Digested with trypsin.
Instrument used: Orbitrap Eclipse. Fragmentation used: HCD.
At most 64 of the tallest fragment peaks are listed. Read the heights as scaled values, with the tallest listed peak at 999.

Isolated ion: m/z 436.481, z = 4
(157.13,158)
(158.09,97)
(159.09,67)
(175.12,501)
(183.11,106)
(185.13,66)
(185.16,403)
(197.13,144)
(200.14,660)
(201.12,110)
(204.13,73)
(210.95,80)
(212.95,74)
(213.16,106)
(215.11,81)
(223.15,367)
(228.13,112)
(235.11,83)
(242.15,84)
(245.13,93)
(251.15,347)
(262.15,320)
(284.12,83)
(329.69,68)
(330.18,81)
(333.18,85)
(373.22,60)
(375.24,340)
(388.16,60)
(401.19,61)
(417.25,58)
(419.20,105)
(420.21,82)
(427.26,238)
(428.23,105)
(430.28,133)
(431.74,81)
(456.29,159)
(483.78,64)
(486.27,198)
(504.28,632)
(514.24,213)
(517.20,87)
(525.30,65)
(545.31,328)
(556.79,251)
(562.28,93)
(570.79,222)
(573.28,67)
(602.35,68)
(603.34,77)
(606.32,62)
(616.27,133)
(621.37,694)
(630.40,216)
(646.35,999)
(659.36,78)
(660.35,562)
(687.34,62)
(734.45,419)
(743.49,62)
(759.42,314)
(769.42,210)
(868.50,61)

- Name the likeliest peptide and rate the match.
  YSHEVKPGEIVEISR
ID confidence: 0.99

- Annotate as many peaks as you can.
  {"y1-NH3": 158.09, "y1": 175.12, "y2-NH3": 245.13, "y2": 262.15, "internal PGE": 284.12, "y3": 375.24, "b3": 388.16, "y4-H2O": 486.27, "y4": 504.28, "b9^2": 514.24, "b4": 517.20, "b10-NH3^2": 562.28, "b10^2": 570.79, "y5": 603.34, "b5": 616.27}